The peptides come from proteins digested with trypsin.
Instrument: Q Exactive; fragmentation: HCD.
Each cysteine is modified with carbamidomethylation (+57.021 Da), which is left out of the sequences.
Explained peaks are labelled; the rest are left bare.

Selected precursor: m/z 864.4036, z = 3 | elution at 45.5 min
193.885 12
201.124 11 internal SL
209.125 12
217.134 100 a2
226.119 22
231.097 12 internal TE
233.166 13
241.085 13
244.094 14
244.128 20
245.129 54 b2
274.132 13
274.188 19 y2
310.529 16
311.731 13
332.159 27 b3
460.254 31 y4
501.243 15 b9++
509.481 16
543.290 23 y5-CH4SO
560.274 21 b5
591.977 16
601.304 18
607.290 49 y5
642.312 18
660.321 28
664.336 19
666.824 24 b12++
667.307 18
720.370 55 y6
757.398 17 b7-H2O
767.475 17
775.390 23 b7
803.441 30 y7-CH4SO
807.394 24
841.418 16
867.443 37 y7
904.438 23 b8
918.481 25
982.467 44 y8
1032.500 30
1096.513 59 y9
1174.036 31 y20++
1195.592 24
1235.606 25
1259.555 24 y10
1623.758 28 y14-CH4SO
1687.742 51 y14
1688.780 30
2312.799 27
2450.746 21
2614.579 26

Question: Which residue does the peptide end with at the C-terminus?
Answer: R (arginine).

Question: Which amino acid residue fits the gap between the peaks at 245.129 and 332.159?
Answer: The gap comes to 87.030. The residue that fits is serine (S), residue mass 87.032.

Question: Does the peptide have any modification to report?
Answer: Yes. Reportable: oxidation on M18.

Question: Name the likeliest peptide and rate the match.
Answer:
- PFSLDSKEPTTEYNDFIM(ox)GEVR - confident

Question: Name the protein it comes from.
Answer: Pyruvate:ferredoxin oxidoreductase (nifJ, B0MBA7, Anaerostipes caccae), residues 1117 to 1138.